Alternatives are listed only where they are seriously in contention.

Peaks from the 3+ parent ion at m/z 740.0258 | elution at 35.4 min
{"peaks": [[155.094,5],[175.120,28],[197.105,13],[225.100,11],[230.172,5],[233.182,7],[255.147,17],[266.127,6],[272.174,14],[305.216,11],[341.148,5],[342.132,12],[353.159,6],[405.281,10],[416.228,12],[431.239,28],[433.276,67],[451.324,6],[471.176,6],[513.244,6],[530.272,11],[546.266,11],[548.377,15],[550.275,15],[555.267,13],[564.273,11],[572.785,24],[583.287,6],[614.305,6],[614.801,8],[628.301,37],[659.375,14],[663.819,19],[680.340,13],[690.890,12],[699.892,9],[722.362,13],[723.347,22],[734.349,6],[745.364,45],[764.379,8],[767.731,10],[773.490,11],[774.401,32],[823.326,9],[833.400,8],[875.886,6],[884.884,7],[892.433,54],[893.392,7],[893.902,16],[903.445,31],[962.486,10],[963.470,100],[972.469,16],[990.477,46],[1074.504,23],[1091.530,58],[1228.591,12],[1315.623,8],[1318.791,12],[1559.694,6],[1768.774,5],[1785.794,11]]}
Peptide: [TMTpro]-QPEDESHQAFSQNGSPR (0.99)
Formula: C86[13C]7H141N27[15N]2O34
Calculated mass: 2217.0371 Da
Matched intensity: 75%
Cleavages seen: 13 of 16
From protein: Membrane-associated guanylate kinase, WW and PDZ domain-containing protein 3 (Magi3, Q9EQJ9)
Location: 819-835
Protein's organism: Mus musculus
Observed mass: 2217.056 Da
Peak assignments: y1 = 175.120 | int(SH-CO) = 197.105 | int(SH) = 225.100 | y2-NH3 = 255.147 | int(HQ) = 266.127 | y2 = 272.174 | whole tag = 305.216 | int(PED) = 342.132 | int(SHQ) = 353.159 | a1 = 405.281 | y4 = 416.228 | b1 = 433.276 | int(PEDE) = 471.176 | y5-NH3 = 513.244 | y5 = 530.272 | y10++ = 546.266 | b7-H2O++ = 555.267 | b7++ = 564.273 | y11++ = 614.801 | b8++ = 628.301 | b3 = 659.375 | b9++ = 663.819 | prec-NH3+++ = 734.349 | y7 = 745.364 | b4 = 774.401 | y16-NH3++ = 884.884 | y8 = 892.433 | y16++ = 893.392 | b5 = 903.445 | a6 = 962.486 | y9 = 963.470 | b6-H2O = 972.469 | b6 = 990.477 | y10-NH3 = 1074.504 | y10 = 1091.530 | y11 = 1228.591 | y12 = 1315.623 | y14 = 1559.694 | y16-NH3 = 1768.774 | y16 = 1785.794

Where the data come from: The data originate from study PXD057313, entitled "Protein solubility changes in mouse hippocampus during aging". Source organism: Mus musculus. Conditions of this sample: run type: fraction series; material: hippocampus; fraction: 15. The proteins had been digested by trypsin. Tandem mass spectra were obtained on Orbitrap Exploris 480 by means of HCD fragmentation.